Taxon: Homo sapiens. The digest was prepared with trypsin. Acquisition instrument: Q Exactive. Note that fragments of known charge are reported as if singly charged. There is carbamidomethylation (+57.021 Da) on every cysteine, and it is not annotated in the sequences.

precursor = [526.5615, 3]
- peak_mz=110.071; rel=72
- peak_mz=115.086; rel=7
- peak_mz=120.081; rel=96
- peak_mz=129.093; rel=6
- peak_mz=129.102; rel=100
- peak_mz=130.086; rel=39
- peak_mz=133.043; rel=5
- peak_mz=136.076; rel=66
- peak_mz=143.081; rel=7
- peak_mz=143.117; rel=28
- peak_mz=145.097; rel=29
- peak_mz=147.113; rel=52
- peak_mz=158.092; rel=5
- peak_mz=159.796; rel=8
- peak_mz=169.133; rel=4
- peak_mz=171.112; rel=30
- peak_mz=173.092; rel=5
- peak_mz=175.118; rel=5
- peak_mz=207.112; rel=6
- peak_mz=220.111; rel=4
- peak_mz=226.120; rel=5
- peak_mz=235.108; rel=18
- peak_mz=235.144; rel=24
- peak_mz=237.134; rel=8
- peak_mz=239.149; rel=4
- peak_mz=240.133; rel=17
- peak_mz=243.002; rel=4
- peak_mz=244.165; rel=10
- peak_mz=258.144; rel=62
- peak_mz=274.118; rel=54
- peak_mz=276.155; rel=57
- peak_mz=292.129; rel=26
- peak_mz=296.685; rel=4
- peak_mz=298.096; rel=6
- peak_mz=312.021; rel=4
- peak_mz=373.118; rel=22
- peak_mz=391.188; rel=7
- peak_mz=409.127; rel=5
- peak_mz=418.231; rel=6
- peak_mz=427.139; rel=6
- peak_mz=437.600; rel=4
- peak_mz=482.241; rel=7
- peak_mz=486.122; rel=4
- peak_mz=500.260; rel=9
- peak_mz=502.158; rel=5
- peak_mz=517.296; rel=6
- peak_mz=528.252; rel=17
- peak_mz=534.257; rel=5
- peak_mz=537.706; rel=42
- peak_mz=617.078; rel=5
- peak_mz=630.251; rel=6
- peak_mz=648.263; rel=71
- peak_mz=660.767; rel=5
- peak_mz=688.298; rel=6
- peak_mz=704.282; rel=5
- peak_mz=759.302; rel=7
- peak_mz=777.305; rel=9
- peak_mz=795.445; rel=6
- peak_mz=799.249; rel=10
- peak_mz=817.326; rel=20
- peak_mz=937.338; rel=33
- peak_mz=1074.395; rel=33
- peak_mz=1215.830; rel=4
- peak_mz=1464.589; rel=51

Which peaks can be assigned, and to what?
y1 at 147.11, y2 at 276.16, y5 at 648.26, y6 at 777.31, y7 at 937.34, y8 at 1074.40, y8^2 at 537.71, y10^2 at 660.77, y11^2 at 704.28, y12 at 1464.59, b2 at 171.11, b3 at 258.14, y1-H2O at 129.10, y1-NH3 at 130.09, y5-H2O at 630.25, y6-H2O at 759.30, b3-H2O at 240.13, a2 at 143.12, internal SF-CO at 207.11, internal SF at 235.11, internal VH at 237.13, internal GSF-H2O at 274.12, internal GSF at 292.13, internal HC at 298.10, internal PCD at 373.12, internal HCE-H2O at 409.13, internal HCE at 427.14, internal EPCD at 502.16, imm. H at 110.07, imm. F at 120.08, imm. C(cam) at 133.04

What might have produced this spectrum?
{"LGSFVHCEPCDEK": "confident, 99%"}

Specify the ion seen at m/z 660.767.
Peak m/z 660.767 -> y10^2: the last 10 residues (FVHCEPCDEK), charge 2+.